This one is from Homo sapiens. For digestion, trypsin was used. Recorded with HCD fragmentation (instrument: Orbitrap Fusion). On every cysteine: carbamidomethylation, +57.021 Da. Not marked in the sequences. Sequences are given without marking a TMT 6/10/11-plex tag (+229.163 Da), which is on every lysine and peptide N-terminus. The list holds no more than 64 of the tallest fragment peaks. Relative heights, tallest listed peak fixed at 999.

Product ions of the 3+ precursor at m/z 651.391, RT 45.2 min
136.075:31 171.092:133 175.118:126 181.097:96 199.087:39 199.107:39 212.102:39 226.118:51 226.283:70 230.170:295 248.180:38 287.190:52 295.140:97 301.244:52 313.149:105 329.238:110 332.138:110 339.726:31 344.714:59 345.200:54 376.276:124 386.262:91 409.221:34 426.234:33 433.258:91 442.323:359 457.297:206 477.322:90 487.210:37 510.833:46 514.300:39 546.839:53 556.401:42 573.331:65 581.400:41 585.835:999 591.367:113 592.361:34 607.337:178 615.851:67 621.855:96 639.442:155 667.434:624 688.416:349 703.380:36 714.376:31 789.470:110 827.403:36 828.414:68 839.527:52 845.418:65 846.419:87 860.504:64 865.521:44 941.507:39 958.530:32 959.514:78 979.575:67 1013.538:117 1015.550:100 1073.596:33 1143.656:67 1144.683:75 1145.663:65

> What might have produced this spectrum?
VLPQPTNLATPNTK
Probability correct: 99%
Close rivals: none in contention

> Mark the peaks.
mz,ion
181.10,int. PT-H2O
199.11,int. PT
212.10,int. PN
226.12,int. PQ
230.17,intact tag
295.14,int. PTN-H2O
301.24,a(1)
313.15,int. PTN
329.24,b(1)
344.71,y(4)^2
376.28,y(1)
426.23,int. PTNL
442.32,b(2)
477.32,y(2)
585.84,y(9)-H2O^2
591.37,y(3)
639.44,a(4)
667.43,b(4)
688.42,y(4)
789.47,y(5)
860.50,y(6)
979.58,b(7)

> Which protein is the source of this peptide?
Mismatch repair endonuclease PMS2 (PMS2, P54278), residues 564 to 577.